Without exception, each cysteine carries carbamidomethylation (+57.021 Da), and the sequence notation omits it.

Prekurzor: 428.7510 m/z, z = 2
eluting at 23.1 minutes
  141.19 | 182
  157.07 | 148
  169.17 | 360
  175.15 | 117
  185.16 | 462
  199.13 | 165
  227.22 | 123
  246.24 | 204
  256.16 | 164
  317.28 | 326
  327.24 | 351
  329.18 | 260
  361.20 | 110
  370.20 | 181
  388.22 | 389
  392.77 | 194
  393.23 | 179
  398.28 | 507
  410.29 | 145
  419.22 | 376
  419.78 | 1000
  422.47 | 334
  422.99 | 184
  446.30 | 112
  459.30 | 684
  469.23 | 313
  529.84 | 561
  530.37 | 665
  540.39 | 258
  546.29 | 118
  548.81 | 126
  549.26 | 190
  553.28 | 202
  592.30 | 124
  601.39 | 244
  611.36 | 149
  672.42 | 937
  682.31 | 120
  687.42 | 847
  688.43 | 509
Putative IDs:
1) LAAAAAAAAR | 0.99
Calculated mass: 855.4926 Da
Intensity explained: 57%
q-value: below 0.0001
Observed mass: 855.487 Da
Order taken from the database: L1-A2
Assignments: 175.15: y1 | 246.24: y2 | 317.28: y3 | 388.22: y4 | 459.30: y5 | 530.37: y6 | 601.39: y7 | 672.42: y8 | 185.16: b2 | 256.16: b3 | 327.24: b4 | 398.28: b5 | 469.23: b6 | 540.39: b7 | 611.36: b8 | 682.31: b9 | 157.07: a2 or y1-H2O | 370.20: y4-H2O or a5 | 419.78: p-H2O++

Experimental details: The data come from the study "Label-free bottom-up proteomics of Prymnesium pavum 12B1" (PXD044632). The origin of the sample is Prymnesium parvum. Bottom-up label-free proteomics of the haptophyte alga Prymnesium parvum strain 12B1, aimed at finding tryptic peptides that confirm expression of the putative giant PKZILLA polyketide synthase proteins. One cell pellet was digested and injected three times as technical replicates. Sample conditions: strain: 12B1; material: lyophilized cell pellet; extract: tryptic peptides (urea/SDS lysate). Digestion was done with trypsin. These are CID spectra acquired on Orbitrap Fusion. Fragments were measured at unit resolution, so match them within 0.5 m/z.